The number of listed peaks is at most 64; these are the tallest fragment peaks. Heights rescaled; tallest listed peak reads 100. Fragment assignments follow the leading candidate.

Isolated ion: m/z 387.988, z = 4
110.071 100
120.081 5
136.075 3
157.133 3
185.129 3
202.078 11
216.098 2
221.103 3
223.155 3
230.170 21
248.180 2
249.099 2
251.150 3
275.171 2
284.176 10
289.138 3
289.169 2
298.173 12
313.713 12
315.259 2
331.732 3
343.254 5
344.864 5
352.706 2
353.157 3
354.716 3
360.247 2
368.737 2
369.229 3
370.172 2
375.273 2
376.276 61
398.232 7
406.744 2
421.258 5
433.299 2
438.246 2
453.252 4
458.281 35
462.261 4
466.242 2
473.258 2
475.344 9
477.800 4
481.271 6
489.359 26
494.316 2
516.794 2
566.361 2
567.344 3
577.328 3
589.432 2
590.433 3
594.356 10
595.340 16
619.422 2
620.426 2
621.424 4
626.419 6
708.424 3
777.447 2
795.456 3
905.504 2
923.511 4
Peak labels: {"y1": 376.276, "y2": 489.359, "y3": 626.419, "y3++": 313.713, "y5++": 421.258, "y6++": 477.800, "b1": 343.254, "b2": 458.281, "b3": 595.340, "b3++": 298.173, "b4": 708.424, "b4++": 354.716, "b5": 795.456, "b5++": 398.232, "b6": 923.511, "b6++": 462.261, "y4-NH3++": 369.229, "b3-H2O": 577.328, "b3-H2O++": 289.169, "b5-H2O": 777.447, "b6-H2O": 905.504, "b6-H2O++": 453.252, "a1": 315.259, "a3": 567.344, "SQ internal": 216.098, "HL-CO internal": 223.155, "HL internal": 251.150, "SQH internal": 353.157, "HLSQ internal": 466.242, "imm. H": 110.071, "whole tag": 230.170}
Top hit: (+229.16)-IN(+0.98)HLSQHLK(+229.16)
Confidence: firm, 99%
Molecular formula: C64[13C]8H119N17[15N]2O18 | Order not fixed by the main ion series: none

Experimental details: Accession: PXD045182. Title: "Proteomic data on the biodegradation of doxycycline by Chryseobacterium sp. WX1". The sample under study is from Chryseobacterium sp. P567. Experimental condition: strain: WX1; material: cells; time: 24 h; medium: doxycycline degradation medium. Peptides were produced with trypsin as the protease. Instrument = Orbitrap Exploris 480; fragmentation = HCD.